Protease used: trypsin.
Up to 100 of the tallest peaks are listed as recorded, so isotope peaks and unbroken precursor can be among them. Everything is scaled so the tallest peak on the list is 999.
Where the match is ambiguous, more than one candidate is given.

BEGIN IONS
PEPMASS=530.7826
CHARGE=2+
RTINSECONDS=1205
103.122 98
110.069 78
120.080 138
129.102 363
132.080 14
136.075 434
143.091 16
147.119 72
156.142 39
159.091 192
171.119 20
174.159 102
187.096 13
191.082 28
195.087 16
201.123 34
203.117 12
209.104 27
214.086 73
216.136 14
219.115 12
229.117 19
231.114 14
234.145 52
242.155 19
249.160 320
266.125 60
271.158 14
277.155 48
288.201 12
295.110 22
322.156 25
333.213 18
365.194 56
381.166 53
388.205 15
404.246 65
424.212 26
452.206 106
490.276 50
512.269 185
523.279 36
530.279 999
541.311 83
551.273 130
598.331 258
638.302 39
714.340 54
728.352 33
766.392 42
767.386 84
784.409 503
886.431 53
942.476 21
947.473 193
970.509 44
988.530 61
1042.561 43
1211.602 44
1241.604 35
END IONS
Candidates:
1) LYWGHAVSK (99%)
Modifications: none; Chemical formula: C51H73N13O12; Precursor error: +0.5 ppm; Intensity explained: 54%; Backbone bonds with an ion: 7 of 8; Neutral mass: 1059.551 Da; Cleavage: one end was not made by the enzyme; Residues whose order the peaks leave open: S8-K9
Peaks accounted for: 110.069 = imm(H), 129.102 = y1-H2O, 136.075 = imm(Y), 159.091 = imm(W), 195.087 = int. GH, 209.104 = int. HA, 216.136 = y2-H2O, 234.145 = y2, 249.160 = a2, 266.125 = int. GHA, 271.158 = y5^2, 277.155 = b2, 333.213 = y3, 365.194 = int. GHAV, 381.166 = int. WGH, 404.246 = y4, 452.206 = int. WGHA, 541.311 = y5, 598.331 = y6, 728.352 = b6, 766.392 = y7-H2O, 767.386 = y7-NH3, 784.409 = y7, 947.473 = y8